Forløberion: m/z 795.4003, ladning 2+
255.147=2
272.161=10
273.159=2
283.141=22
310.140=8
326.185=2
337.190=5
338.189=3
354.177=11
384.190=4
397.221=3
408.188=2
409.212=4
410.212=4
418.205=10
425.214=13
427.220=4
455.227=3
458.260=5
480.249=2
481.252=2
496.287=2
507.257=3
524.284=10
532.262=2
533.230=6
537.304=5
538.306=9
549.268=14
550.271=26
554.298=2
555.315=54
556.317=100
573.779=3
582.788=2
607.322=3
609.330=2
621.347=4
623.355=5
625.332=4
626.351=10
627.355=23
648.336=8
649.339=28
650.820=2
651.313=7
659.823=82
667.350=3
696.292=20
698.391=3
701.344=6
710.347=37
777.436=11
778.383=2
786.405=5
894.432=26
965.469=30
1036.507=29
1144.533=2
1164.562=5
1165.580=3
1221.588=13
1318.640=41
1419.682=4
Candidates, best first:
- AVTPGQAAVVYDQDR: 99%
PTMs: none
Matched intensity: 52%
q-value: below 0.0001
Species: Myxococcus xanthus
Neutral mass: 1588.786 Da
Peaks accounted for:
m/z 272.161: b_3
m/z 283.141: int PGQ
m/z 354.177: int PGQA
m/z 384.190: int TPGQ
m/z 418.205: y_3
m/z 425.214: int PGQAA
m/z 524.284: int PGQAAV
m/z 533.230: y_4
m/z 554.298: b_6
m/z 573.779: y_10-H2O^2
m/z 582.788: y_10^2
m/z 607.322: b_7-H2O
m/z 625.332: b_7
m/z 650.820: y_12-H2O^2
m/z 651.313: y_12-NH3^2
m/z 659.823: y_12^2
m/z 696.292: y_5
m/z 701.344: y_13-H2O^2
m/z 710.347: y_13^2
m/z 894.432: y_7
m/z 965.469: y_8
m/z 1036.507: y_9
m/z 1164.562: y_10
m/z 1221.588: y_11
m/z 1318.640: y_12
m/z 1419.682: y_13

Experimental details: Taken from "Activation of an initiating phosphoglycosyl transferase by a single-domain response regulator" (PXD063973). The sample analysed here came from Myxococcus xanthus DK 1622. Digestion protease: trypsin. Setup: Orbitrap Exploris 480, HCD.